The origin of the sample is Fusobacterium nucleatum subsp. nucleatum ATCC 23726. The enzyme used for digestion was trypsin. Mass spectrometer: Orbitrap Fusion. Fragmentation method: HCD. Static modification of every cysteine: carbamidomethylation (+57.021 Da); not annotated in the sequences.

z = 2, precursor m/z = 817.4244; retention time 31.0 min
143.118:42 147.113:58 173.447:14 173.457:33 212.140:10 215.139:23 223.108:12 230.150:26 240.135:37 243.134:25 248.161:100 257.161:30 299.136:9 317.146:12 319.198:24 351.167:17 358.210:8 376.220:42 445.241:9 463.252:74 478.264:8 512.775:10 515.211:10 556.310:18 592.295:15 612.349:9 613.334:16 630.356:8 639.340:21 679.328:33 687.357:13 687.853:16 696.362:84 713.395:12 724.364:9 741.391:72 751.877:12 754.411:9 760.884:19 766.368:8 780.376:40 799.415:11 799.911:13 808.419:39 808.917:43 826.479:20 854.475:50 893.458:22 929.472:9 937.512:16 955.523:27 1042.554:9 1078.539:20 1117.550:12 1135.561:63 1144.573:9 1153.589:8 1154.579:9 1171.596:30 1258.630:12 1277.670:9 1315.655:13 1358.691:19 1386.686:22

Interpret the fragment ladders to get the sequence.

A neutral mass of 1632.834 Da follows from the precursor at m/z 817.4244 with charge 2+.

y ladder as read from the C-terminus, with water plus a proton (19.018) as the base:
y1 147.113: +128.095 = K
y2 248.161: +101.048 = T
y3 319.198: +71.037 = A
y4 376.220: +57.022 = G
y5 463.252: +87.032 = S
y6 592.295: +129.043 = E
y7 679.328: +87.033 = S
y8 780.376: +101.048 = T
y9 893.458: +113.082 = L/I
y11 1078.539: +185.081 = a gap consistent with A + N, or G + Q
y12 1135.561: +57.022 = G
y13 1277.670: +142.109 = K(+14.02)
Interval from the last y ion to the full peptide (MH+): 356.17 = a gap, not read here

The b ions, taken from the N-terminus, build up from a proton (1.007):
b2 243.134: +242.127 = a gap consistent with E + L/I, or K + N
b 556.310: +313.176 = a gap, not read here
b 613.334: +57.024 = G
b 741.391: +128.057 = Q
b 854.475: +113.084 = L/I
b 955.523: +101.048 = T
b 1042.554: +87.031 = S
b 1171.596: +129.042 = E
b 1258.630: +87.034 = S
b 1315.655: +57.025 = G
b 1386.686: +71.031 = A
Whole peptide (MH+, less water) minus the last b ion: 229.14 = a gap consistent with K + T

b 243.134 plus y 1277.670 differs from the neutral mass plus two protons by 114.04 = N

The steps fix <242.127>NK[Methyl]GGQLTSESGATK, where a mass stands for residues that they leave open. L stands for leucine or isoleucine, which have the same mass.

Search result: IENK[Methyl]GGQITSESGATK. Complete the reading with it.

IE weighs 242.127, for the gap of 242.127.
Calculated mass 1632.832 Da; observed 1632.834 Da.

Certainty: fairly confident
Peak annotations: y1 +K 147.113; y2 +T 248.161; y3 +A 319.198; y4 +G 376.220; y5 +S 463.252; y6 +E 592.295; y7 +S 679.328; y8 +T 780.376; y9 +I 893.458; y11 +GQ 1078.539; y12 +G 1135.561; y13 +K[Methyl] 1277.670; y13++ 639.340; y14++ +N 696.362; y15++ +E 760.884; b2 +IE 243.134; b5 +NK[Methyl]G 556.310; b6 +G 613.334; b7 +Q 741.391; b8 +I 854.475; b9 +T 955.523; b9++ 478.264; b10 +S 1042.554; b11 +E 1171.596; b12 +S 1258.630; b13 +G 1315.655; b14 +A 1386.686; y2-H2O 230.150; y4-H2O 358.210; y5-H2O 445.241; y12-H2O 1117.550; y14-H2O++ 687.357; y14-NH3++ 687.853; y15-H2O++ 751.877; b7-NH3 724.364; b9-H2O 937.512; b10-H2O++ 512.775; b11-H2O 1153.589; b11-NH3 1154.579; a2 215.139; a7 713.395; a8 826.479; a14 1358.691; precursor-H2O++ 808.419; precursor-NH3++ 808.917; internal NK[Methyl] 257.161; internal SGAT 317.146